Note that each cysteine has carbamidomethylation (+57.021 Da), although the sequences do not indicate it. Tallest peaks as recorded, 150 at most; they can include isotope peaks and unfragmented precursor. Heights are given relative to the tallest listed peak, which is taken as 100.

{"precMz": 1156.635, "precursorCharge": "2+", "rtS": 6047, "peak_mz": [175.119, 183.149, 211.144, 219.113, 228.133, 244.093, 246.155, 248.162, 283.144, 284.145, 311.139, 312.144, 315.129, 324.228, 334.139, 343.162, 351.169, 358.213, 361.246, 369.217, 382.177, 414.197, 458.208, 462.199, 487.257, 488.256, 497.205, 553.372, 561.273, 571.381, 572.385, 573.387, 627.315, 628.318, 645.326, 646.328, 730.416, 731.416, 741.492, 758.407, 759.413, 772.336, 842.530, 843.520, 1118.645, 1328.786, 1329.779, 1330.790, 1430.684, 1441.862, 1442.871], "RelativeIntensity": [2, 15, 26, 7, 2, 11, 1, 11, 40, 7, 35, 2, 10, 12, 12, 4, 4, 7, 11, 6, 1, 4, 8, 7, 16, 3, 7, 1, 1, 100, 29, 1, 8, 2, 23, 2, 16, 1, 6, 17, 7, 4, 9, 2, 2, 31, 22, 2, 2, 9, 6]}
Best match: FYFADQVLPLFETGIPLLTK
Estimated confidence: 99%
PTMs: none
Elemental formula: C114H170N22O29
Monoisotopic mass: 2311.2504 Da
Intensity explained: 89%
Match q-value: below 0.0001
Observed mass: 2311.255 Da
Peak annotations: 183.149 -> internal LP-CO | 211.144 -> internal LP | 219.113 -> internal FA | 228.133 -> internal QV | 244.093 -> internal DQ | 248.162 -> y2 | 283.144 -> a2 | 284.145 -> a2 M+1 | 311.139 -> b2 | 312.144 -> b2 M+1 | 315.129 -> internal ADQ | 324.228 -> internal LPL | 334.139 -> internal FAD | 343.162 -> internal DQV | 358.213 -> internal PLF | 361.246 -> y3 | 369.217 -> internal TGIP | 382.177 -> internal YFA | 414.197 -> internal ADQV | 458.208 -> b3 | 462.199 -> internal FADQ | 487.257 -> internal PLFE | 488.256 -> internal PLFE M+1 | 497.205 -> internal YFAD | 553.372 -> y5-H2O | 571.381 -> y5 | 572.385 -> y5 M+1 | 573.387 -> y5 M+2 | 645.326 -> internal PLFETG | 646.328 -> internal PLFETG M+1 | 741.492 -> y7 | 772.336 -> b6 | 842.530 -> y8 | 1118.645 -> y10 | 1328.786 -> y12 | 1329.779 -> y12 M+1 | 1330.790 -> y12 M+2 | 1441.862 -> y13 | 1442.871 -> y13 M+1

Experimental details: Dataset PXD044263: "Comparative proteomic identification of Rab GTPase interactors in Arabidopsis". Biological source: Arabidopsis thaliana. Sample details: strain: Col-0; material: roots; treatment: naphthyl acetic acid; dose: 5 µM; time: 3 days after treatment (17 days growth); medium: 0.3x Murashige and Skoog, 1% sucrose, liquid; extract: anti-GFP co-immunoprecipitation of crosslinked microsomes. Enzyme: trypsin. MS/MS acquired on Q Exactive.